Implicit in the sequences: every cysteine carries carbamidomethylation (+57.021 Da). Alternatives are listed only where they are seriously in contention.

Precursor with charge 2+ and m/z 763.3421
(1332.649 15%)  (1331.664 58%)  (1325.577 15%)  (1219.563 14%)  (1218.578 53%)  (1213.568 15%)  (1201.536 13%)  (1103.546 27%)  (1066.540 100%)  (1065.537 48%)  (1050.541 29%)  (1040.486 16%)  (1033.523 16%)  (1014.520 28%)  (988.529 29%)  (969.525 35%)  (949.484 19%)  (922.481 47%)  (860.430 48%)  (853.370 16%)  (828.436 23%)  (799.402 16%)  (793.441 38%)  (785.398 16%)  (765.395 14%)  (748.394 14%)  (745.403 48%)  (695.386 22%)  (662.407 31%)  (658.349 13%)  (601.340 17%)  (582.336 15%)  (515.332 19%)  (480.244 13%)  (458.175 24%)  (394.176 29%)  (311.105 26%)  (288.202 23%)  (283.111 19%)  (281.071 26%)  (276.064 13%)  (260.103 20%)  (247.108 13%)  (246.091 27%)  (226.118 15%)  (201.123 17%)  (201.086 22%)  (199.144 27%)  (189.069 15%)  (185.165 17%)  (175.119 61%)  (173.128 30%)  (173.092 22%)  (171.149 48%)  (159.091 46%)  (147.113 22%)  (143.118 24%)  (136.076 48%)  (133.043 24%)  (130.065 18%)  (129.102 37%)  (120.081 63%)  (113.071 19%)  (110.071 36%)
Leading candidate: AEDCQEMFNLLR - almost certain, 99%
Intensity explained: 23%
Cleavages seen: 8 of 11
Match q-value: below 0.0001
Peak assignments:
175.119 → y1
288.202 → y2
515.332 → y4
662.407 → y5
793.441 → y6
922.481 → y7
1050.541 → y8
1325.577 → y10
201.086 → b2
1033.523 → y8-17
173.092 → a2
120.081 → immonium F
133.043 → immonium C(cam)

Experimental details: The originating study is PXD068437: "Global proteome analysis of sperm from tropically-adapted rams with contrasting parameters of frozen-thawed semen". The sample under study is from Ovis aries. Sample details: strain: hair sheep. Proteins were proteolysed with trypsin. The measurements were made on Q Exactive Plus.